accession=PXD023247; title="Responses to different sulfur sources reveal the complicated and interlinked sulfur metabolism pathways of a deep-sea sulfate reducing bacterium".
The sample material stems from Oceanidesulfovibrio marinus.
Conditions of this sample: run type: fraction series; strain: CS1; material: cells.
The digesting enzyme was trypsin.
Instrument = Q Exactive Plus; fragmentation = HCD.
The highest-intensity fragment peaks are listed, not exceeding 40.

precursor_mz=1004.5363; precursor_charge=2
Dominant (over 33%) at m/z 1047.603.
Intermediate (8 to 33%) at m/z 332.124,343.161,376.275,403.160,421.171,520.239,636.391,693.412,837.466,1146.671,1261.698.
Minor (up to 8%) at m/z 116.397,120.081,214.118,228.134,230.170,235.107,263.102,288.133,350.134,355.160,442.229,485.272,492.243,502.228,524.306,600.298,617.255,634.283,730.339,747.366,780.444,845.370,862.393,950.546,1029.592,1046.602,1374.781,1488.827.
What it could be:
1) DFSAVNLDVPIGSGPYK[+229.1629], secure, 99%
Modified residues: a TMT 6/10/11-plex tag on K17 | Molecular formula: C89[13C]4H143N20[15N]O28 | Calculated mass: 2007.0516 Da | Bond coverage: 14 of 16 | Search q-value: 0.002 | Observed mass: 2007.058 Da
Fragment assignments: 1047.60 [y8], 403.16 [b4-H2O], 837.47 [y6], 693.41 [y4], 376.28 [y1], 421.17 [b4], 1261.70 [y10], 332.12 [b3-H2O], 636.39 [y3], 1146.67 [y9], 520.24 [b5], 343.16 [int(NLD)], 228.13 [int(NL)], 780.44 [y5], 263.10 [b2], 747.37 [b7], 230.17 [cleaved tag], 524.31 [y8++], 350.13 [b3], 1488.83 [y12], 617.26 [b6-NH3], 442.23 [int(VNLD)], 235.11 [a2], 950.55 [y7], 1029.59 [y8-H2O], 502.23 [b5-H2O], 492.24 [a5], 214.12 [int(VN)], 730.34 [b7-NH3], 1374.78 [y11], 862.39 [b8], 634.28 [b6], 845.37 [b8-NH3], 120.08 [immonium F]